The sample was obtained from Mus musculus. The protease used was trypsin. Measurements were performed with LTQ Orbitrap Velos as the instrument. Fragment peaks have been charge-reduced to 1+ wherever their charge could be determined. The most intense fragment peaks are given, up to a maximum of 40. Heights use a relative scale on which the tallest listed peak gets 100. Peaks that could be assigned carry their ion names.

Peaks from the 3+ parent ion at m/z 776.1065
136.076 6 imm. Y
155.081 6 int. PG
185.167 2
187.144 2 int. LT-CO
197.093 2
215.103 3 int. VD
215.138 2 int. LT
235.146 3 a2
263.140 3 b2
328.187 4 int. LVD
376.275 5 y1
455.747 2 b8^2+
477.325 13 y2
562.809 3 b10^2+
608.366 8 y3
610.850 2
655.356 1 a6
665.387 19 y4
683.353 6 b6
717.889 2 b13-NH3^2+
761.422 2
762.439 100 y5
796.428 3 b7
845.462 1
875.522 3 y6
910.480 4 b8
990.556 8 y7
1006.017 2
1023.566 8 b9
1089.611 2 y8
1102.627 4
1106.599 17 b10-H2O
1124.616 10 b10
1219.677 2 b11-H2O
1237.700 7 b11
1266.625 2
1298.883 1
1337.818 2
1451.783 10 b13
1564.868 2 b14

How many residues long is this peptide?
A total of 19 residues.

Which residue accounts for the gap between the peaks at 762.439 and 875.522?
The residue mass of leucine or isoleucine (L/I) is 113.084, which matches the gap of 113.083.

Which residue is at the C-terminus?
Lysine, K.

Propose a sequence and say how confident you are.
{"VYSPHVLNLTLVDLPGMTK[+229.1629]": "99%"}